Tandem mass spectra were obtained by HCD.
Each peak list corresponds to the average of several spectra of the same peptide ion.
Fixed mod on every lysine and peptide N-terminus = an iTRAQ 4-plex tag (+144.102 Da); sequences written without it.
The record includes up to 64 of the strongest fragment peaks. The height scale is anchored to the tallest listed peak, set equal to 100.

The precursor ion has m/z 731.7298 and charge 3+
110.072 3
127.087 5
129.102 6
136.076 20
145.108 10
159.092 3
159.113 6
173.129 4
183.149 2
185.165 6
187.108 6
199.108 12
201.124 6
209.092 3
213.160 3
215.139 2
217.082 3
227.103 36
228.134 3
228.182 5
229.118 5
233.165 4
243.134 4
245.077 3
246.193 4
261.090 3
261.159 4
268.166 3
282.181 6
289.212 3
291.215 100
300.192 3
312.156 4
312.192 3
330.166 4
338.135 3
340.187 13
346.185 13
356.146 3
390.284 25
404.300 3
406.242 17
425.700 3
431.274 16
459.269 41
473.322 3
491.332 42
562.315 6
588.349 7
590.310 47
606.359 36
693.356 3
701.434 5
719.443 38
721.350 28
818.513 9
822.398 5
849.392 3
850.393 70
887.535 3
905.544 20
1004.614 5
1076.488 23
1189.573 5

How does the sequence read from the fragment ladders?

Precursor neutral mass is 2192.168 Da (m/z 731.7298, charge state 3+).

y series from the C-terminal end, starting value H2O + H+ (19.018):
y1 291.215: +272.197 = K(+144.10)
y2 390.284: +99.069 = V
y3 491.332: +101.048 = T
y4 606.359: +115.027 = D
y5 719.443: +113.084 = L/I
y6 818.513: +99.070 = V
y7 905.544: +87.031 = S
y8 1004.614: +99.070 = V
Delta mass, final y ion to intact peptide (MH+): 1188.56 = a stretch of undetermined residues

With a proton (1.007) as the starting point, the b ladder from the N-terminus reads:
b2 346.185: +345.178 = maybe N + S, after taking off the terminal +144.10; order not shown
b3 459.269: +113.084 = L/I
b4 590.310: +131.041 = M
b5 721.350: +131.040 = M
b6 850.393: +129.043 = E
b8 1076.488: +226.095 = maybe E + P; order not shown
b9 1189.573: +113.085 = L/I

These singly charged ions give only part of the sequence: [gap 345.178]LMME[gap 226.095]LVSVLDTVK. Read L as L or I.

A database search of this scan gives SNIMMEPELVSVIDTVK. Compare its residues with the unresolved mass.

[iTRAQ4plex]-SN weighs 345.177, for the gap of 345.178.
PE weighs 226.095, for the gap of 226.095.
The peptide's calculated mass is 2192.168 Da.

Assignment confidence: 0.99
Labelled peaks: {"y1": 291.215, "y2": 390.284, "y3": 491.332, "y4": 606.359, "y5": 719.443, "y6": 818.513, "y7": 905.544, "y8": 1004.614, "b2": 346.185, "b3": 459.269, "b4": 590.310, "b5": 721.350, "b6": 850.393, "b8": 1076.488, "b9": 1189.573, "y3-H2O": 473.322, "y4-H2O": 588.349, "y5-H2O": 701.434, "y7-H2O": 887.535, "a3": 431.274, "a4": 562.315, "a5": 693.356, "a6": 822.398, "VS-CO internal": 159.113, "TV-CO internal": 173.129, "LV-CO internal": 185.165, "VS internal": 187.108, "EP-CO internal": 199.108, "TV internal": 201.124, "EP-H2O internal": 209.092, "LV internal": 213.160, "EL-CO internal": 215.139, "DT internal": 217.082, "EP internal": 227.103, "NI internal": 228.134, "ID internal": 229.118, "EL internal": 243.134, "ME internal": 261.090, "LVS-H2O internal": 282.181, "LVS internal": 300.192, "IDT-H2O internal": 312.156, "IDT internal": 330.166, "EPE-H2O internal": 338.135, "PEL internal": 340.187, "EPE internal": 356.146, "intact tag": 145.108}